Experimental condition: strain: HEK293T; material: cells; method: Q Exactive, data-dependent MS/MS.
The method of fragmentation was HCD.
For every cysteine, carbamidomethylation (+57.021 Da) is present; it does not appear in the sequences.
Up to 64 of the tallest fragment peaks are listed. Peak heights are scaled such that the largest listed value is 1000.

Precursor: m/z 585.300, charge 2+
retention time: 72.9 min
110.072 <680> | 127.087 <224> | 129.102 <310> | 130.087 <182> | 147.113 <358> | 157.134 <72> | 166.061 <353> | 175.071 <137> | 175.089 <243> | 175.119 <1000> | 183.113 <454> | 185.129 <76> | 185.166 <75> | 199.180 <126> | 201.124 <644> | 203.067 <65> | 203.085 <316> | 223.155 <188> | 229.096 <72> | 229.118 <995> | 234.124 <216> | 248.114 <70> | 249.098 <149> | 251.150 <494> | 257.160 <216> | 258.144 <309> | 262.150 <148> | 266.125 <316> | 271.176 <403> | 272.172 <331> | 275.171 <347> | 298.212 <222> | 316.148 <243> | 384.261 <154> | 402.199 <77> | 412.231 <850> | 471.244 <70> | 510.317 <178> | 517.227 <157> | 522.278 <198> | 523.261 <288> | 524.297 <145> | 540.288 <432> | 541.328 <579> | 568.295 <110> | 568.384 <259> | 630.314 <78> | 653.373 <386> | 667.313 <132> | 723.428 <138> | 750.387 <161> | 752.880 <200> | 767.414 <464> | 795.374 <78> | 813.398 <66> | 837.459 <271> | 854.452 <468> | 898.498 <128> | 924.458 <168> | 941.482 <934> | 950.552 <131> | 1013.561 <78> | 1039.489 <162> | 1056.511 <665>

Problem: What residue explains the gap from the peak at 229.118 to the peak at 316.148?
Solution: That is a gap of 87.030, so it matches serine (S) (residue mass 87.032).

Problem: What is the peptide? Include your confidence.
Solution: LDSSNLQHQK
Est. probability: 99%

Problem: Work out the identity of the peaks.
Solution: b2 = 229.118 | y8 = 941.482 | y3 = 412.231 | immonium H = 110.072 | y9 = 1056.511 | a2 = 201.124 | y7 = 854.452 | y6 = 767.414 | y4 = 540.288 | y5 = 653.373 | y1 = 147.113 | y2 = 275.171 | int QH = 266.125 | y1-18 = 129.102 | y2-17 = 258.144 | y4-17 = 523.261 | b3 = 316.148 | y2-18 = 257.160 | y4-18 = 522.278 | y1-17 = 130.087 | y8-17 = 924.458 | y9-17 = 1039.489 | y6-17 = 750.387 | b5 = 517.227 | int SS = 175.071 | b6 = 630.314 | int SSNL = 402.199 | y8^2 = 471.244 | int DS = 203.067

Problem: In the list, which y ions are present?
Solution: y1, y2, y3, y4, y5, y6, y7, y8 and y9.

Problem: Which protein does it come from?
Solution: Exosome complex exonuclease RRP44 (DIS3, Q9Y2L1), residues 913 to 922.

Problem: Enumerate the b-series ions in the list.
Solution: b2, b3, b5 and b6.

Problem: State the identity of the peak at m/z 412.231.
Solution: Ion: y3. m/z: 412.231. Corresponds to the last 3 residues (HQK), charge 1+.